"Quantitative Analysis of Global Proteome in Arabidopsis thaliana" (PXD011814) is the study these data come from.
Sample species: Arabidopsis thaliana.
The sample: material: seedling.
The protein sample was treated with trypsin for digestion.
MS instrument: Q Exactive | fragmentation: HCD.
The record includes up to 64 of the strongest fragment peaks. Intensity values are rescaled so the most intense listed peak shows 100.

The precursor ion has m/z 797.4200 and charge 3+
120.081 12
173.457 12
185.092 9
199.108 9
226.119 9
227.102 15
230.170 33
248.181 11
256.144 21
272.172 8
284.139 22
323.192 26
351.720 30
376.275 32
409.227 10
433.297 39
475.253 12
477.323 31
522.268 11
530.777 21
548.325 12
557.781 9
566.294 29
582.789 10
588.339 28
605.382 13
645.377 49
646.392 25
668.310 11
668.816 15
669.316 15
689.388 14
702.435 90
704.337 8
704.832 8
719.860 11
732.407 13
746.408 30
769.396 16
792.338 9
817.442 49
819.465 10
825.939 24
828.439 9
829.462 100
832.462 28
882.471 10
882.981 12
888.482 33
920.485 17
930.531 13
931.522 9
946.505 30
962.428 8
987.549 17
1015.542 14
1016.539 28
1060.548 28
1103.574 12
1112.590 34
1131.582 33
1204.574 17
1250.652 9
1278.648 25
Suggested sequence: [TMT6plex]-LTTTGENNAFPWPSPDGK[TMT6plex]
Match confidence: confident
Lower-ranked matches: -
Modifications: a TMT 6/10/11-plex tag on the N-terminus and a TMT 6/10/11-plex tag on K18; Precursor mass error: +2.6 ppm; Backbone bonds with an ion: 13 of 17; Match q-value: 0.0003; Source protein: (thale cress) hypothetical protein (At1g21670, A0A178WNC1); Taxon: Arabidopsis thaliana; Neutral mass: 2389.238 Da
Annotation: 829.462 [y6]; 645.377 [y4]; 433.297 [y2]; 1112.590 [y8]; 1131.582 [b9]; 230.170 [cleaved tag]; 376.275 [y1]; 946.505 [b7]; 1060.548 [b8]; 832.462 [b6]; 323.192 [y4^2]; 1278.648 [b10]; 646.392 [b4]; 1015.542 [y7]; 732.407 [y5]; 120.081 [imm. F]; 548.325 [y3]; 1250.652 [a10]